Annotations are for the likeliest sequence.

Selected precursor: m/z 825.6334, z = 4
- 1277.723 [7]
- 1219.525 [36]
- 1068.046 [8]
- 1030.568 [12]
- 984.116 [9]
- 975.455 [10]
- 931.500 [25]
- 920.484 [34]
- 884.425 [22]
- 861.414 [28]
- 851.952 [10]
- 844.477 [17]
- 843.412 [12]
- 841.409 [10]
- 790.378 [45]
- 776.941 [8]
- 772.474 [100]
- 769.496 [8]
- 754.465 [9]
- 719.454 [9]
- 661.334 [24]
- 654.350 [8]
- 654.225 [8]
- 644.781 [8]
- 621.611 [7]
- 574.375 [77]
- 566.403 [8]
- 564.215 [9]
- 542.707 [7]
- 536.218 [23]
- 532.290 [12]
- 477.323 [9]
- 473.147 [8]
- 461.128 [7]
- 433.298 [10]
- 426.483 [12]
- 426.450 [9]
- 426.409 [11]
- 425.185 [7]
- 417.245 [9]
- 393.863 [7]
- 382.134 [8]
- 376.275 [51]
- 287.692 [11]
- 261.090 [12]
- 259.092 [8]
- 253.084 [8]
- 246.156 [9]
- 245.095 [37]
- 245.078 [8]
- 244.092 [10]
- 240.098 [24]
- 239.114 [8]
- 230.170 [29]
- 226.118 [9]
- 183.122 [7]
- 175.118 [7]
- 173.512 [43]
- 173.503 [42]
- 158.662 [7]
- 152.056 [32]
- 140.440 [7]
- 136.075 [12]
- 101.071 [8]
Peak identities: 772.474: y5; 574.375: y3; 376.275: y1; 790.378: b6; 245.095: internal PM[Oxidation]; 1219.525: b10; 230.170: intact tag; 861.414: b7; 661.334: b5; 536.218: internal QPM[Oxidation]Y; 532.290: b4; 261.090: internal ME; 136.075: immonium Y; 287.692: y3^2+; 244.092: internal NE; 975.455: b8; 477.323: y2; 226.118: internal QP; 754.465: y5-18; 101.071: immonium Q; 654.350: y9^2+; 259.092: internal EE; 245.078: internal ED
Proposed peptide: [TMT6plex]-GSGTEEANEDMEEQQQPM[Oxidation]YQPTPTK[TMT6plex] (prob. 0.85) or [TMT6plex]-GSGTEEANEDM[Oxidation]EEQQQPMYQPTPTK[TMT6plex] (prob. 0.05)
The fragments leave the site open.
Chemical formula: C131[13C]8H217N33[15N]2O53S2 | Theoretical neutral mass: 3298.5011 Da | Error: +1.0 ppm | Matched intensity: 53% | Bond coverage: 11 of 24 | Protein's organism: Homo sapiens | Measured neutral mass: 3298.504 Da

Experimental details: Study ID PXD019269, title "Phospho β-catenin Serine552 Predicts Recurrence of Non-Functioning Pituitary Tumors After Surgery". This one is from Homo sapiens. Recorded for this sample: material: pituitary tumour tissue; clinical group: non-functioning pituitary tumour; extract: TiO2 phosphopeptide enrichment; tmt channels: non-invasive/non-recurrent (126), invasive (127, 129), recurrent (130); fraction: bRPLC fraction 6. The digesting enzyme was trypsin. MS/MS on LTQ Orbitrap, fragmentation by HCD.